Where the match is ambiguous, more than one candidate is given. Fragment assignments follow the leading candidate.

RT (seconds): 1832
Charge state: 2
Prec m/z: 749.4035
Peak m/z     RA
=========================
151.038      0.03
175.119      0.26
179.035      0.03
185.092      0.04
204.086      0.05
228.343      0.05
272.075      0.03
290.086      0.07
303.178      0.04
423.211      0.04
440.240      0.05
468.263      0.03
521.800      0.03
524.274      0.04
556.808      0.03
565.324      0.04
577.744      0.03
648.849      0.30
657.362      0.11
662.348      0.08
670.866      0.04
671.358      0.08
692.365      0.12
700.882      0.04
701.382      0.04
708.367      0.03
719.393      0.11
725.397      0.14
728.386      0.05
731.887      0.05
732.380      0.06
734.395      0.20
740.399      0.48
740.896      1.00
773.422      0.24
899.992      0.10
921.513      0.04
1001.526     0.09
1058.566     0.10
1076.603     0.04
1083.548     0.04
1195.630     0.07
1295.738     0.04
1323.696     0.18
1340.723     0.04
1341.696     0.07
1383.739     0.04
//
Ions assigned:
| m/z | ion |
|---|---|
| 175.119 | y1+ |
| 185.092 | b2+ |
| 303.178 | y2+ |
| 423.211 | y3-NH3+ |
| 440.240 | y3+ |
| 521.800 | y8++ |
| 556.808 | y9-NH3++ |
| 565.324 | y9++ |
| 648.849 | y11-NH3++ |
| 657.362 | y11++ |
| 662.348 | b12++ |
| 692.365 | y12-NH3++ |
| 700.882 | y12++ |
| 701.382 | y12++ M+1 |
| 708.367 | b7-NH3+ |
| 725.397 | b7+ |
| 740.399 | p-H2O++ |
| 740.896 | p-NH3++ |
| 773.422 | y6+ |
| 921.513 | b9+ |
| 1058.566 | b10+ |
| 1195.630 | b11+ |
| 1323.696 | b12+ |
| 1383.739 | y12-NH3+ |
Plausible peptides:
* PSPSSIRPVHHQR, probability 0.99
Modifications: none; Molecular formula: C64H104N24O18; Monoisotopic mass: 1496.7960 Da; Precursor mass error: -2.4 ppm; Intensity explained: 72%; Backbone bonds with an ion: 9 of 12; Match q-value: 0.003; Measured neutral mass: 1496.792 Da; Order not fixed by the main ion series: P3-S4, I6-R7, P8-V9

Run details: This sample is of Mus musculus origin. Sample conditions: material: platelet lysate; extract: HILIC glycopeptide enrichment of tryptic peptides. The proteins had been digested by trypsin. Instrument: Orbitrap Exploris 480; fragmentation: HCD.